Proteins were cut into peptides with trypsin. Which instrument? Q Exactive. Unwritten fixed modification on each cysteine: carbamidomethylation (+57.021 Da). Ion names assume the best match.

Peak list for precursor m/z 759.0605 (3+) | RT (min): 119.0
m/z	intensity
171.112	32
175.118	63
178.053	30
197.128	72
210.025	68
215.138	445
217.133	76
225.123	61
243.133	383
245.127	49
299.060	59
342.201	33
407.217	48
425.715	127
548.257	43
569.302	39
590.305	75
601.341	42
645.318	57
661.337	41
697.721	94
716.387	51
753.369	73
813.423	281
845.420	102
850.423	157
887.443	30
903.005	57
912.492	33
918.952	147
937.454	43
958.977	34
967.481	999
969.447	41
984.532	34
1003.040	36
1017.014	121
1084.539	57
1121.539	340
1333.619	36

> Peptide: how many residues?
Peptide length = 20 residues.

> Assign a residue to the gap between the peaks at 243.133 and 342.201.
The separation is 99.068, consistent with valine (V) at residue mass 99.068.

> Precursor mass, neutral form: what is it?
2274.160 Da [(m/z − 1.00728) × 3].

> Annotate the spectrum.
175.12 is y1, 590.31 is y5, 753.37 is y6, 850.42 is y7, 425.72 is y7++, 937.45 is y8, 1121.54 is y10, 1333.62 is y12, 845.42 is y15++, 918.95 is y16++, 967.48 is y17++, 1017.01 is y18++, 243.13 is b2, 342.20 is b3, 225.12 is b2-H2O, 569.30 is b10-NH3++, 661.34 is b12-NH3++, 215.14 is a2, 197.13 is int. VP, 217.13 is int. PF-CO, 245.13 is int. PF, 601.34 is int. PFSLR

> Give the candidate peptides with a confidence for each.
EIVPFSLRPDPSSPYGMNIR
Match probability: 90%

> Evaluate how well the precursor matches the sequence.
The calculated m/z equals 759.0562; accordingly, the error equals +5.7 ppm.

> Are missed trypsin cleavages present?
None.

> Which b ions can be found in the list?
b2 and b3.